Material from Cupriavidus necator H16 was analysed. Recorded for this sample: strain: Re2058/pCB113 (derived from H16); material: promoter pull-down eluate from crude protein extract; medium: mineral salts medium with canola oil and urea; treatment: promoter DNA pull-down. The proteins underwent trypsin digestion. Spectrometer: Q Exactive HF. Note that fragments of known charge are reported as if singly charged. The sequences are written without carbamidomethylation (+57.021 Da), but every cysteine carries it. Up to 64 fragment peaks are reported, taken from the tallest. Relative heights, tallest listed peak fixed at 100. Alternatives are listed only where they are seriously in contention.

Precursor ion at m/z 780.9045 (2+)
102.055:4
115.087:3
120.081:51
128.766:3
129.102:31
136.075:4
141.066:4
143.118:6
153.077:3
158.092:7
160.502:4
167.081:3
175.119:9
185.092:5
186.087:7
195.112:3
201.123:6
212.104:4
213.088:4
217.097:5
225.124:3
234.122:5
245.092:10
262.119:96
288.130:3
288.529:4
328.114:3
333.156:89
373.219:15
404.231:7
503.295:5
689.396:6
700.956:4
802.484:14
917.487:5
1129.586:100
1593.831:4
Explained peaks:
1129.586: y11
262.119: b2
333.156: b3
120.081: immonium F
802.484: y8
245.092: b2-NH3
175.119: y1
158.092: y1-NH3
186.087: int. NA
689.396: y7
201.123: int. LS
503.295: y5
185.092: int. PD-CO
234.122: a2
213.088: int. PD
328.114: int. PDD
Sequences that fit:
1. FNAVPDDLSVAGLSR: confident
PTMs: none
Molecular formula: C68H109N19O23
Calculated mass: 1559.7944 Da
Precursor mass error: +0.0 ppm
Matched intensity: 77%
Backbone bonds with an ion: 7 of 14
Precursor neutral mass: 1559.794 Da
Order not shown by the fragments: F1-N2, P5-D7, S9-V10, A11-S14